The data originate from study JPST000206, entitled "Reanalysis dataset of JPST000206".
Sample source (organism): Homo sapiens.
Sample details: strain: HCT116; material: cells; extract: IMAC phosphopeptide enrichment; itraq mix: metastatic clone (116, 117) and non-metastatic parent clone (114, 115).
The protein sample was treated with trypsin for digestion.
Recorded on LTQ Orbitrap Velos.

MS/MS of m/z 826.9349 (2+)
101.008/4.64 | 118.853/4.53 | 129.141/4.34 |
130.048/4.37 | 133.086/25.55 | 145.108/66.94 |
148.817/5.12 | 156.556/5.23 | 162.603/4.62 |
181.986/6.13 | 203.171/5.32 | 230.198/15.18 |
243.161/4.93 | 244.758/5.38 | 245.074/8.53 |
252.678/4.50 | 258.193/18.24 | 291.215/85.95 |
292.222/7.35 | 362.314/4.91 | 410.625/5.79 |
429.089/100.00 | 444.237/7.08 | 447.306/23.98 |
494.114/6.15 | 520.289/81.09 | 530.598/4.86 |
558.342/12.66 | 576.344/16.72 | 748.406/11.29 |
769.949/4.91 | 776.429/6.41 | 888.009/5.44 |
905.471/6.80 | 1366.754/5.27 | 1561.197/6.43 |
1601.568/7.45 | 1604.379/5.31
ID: [iTRAQ4plex]-IFDIDEAEEGVK[iTRAQ4plex]
Reliability: 0.99
Alternative assignments: none close
Mods: an iTRAQ 4-plex tag on the N-terminus and an iTRAQ 4-plex tag on K12 | Monoisotopic mass: 1651.8549 Da | Share of listed intensity explained: 60% | Bonds covered: 7 of 11 | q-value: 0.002 | Protein match: Eukaryotic translation initiation factor 2 subunit 2 (EIF2S2, P20042) | Protein's organism: Homo sapiens
Annotated peaks:
mz,ion
145.108,intact tag
230.198,a(1)
245.074,internal DE
258.193,b(1)
291.215,y(1)
292.222,y(1) iso1
444.237,y(7)-18^2
447.306,y(3)
520.289,b(3)
558.342,y(4)-18
576.344,y(4)
748.406,b(5)
776.429,y(6)
905.471,y(7)